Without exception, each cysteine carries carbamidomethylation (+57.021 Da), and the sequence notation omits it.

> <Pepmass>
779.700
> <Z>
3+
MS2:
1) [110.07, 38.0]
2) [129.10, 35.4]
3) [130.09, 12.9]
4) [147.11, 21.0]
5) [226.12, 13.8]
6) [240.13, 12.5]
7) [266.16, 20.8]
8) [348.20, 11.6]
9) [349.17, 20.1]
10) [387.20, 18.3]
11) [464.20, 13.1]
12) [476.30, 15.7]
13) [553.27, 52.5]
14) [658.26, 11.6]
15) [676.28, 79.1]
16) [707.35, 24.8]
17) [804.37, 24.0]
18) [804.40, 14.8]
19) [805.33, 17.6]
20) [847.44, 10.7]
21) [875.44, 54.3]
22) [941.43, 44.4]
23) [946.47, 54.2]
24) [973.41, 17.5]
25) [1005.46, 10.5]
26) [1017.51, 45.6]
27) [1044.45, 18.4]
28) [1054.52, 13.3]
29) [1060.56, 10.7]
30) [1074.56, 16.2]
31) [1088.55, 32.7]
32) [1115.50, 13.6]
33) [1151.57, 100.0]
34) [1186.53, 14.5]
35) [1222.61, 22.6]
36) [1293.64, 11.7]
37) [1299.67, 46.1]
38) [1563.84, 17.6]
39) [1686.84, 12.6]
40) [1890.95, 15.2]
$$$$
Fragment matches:
y1: 147.11
y3: 349.17
y4: 464.20
y6: 676.28
y7: 804.37
y8: 941.43
y9: 1054.52
y10: 1151.57
y11: 1222.61
y12: 1293.64
y17: 1686.84
b3: 387.20
b7: 805.33
b9: 973.41
b10: 1044.45
b11: 1115.50
b12: 1186.53
y1-18: 129.10
y1-17: 130.09
y6-18: 658.26
b5-98: 553.27
b7-98: 707.35
b8-98: 804.40
b9-98: 875.44
b10-98: 946.47
b11-98: 1017.51
b12-98: 1088.55
b16-98: 1563.84
b19-98: 1890.95
GPA internal: 226.12
PAA internal: 240.13
HK internal: 266.16
PLH internal: 348.20
PLHK internal: 476.30
imm H: 110.07
Peptide call: TREPS[Phospho]PGPAAAAPLHKPDDSDK
Posterior probability: 98%
Other possibilities: none found
Theoretical neutral mass: 2336.0798 Da
Intensity explained: 91%
Residues whose order the peaks leave open: T1-E3, P4-S5, P6-G7, P8-A9, P17-D18, S20-D21

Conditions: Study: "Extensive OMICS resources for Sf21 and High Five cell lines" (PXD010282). The study covers Spodoptera frugiperda and Trichoplusia ni. Conditions of this sample: strain: Sf21; material: cells; extract: tryptic peptides, high pH reversed-phase prefractionated; method: MaxQuant Andromeda peak list, HCD FTMS. Protease: trypsin. Multiply charged fragments may be listed at their singly charged m/z, since the data were charge-deconvoluted.